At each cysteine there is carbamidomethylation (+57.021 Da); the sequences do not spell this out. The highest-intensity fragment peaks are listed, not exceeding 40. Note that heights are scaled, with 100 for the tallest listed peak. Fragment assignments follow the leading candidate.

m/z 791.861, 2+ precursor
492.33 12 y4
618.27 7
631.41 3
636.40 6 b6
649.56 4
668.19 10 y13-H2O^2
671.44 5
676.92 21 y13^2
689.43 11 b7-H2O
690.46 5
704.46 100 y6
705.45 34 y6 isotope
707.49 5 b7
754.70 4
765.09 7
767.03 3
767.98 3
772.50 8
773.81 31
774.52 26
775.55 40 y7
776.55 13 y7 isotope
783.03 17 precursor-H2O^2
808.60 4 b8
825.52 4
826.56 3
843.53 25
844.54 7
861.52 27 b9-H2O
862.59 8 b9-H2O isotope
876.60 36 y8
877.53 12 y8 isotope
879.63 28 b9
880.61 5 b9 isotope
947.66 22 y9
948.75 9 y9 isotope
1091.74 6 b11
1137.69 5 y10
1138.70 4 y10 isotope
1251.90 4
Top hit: ETTGGW[Trp->Kynurenin]ATAPDGPYR, probability 90%
Calculated mass: 1581.7060 Da | Explained intensity: 74% | Stretches of unproven order: E1-T2, T3-G5, P10-D11, G12-R15

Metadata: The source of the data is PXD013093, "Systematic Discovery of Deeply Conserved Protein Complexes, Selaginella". The sample derives from Selaginella moellendorffii. Experimental condition: run type: fraction series; material: green tissue; extract: native protein extract, size exclusion chromatography; fraction: SEC fraction 33. Protease used: trypsin. The peptides were measured on Orbitrap Fusion Lumos. Fragment tolerance: 0.5 m/z.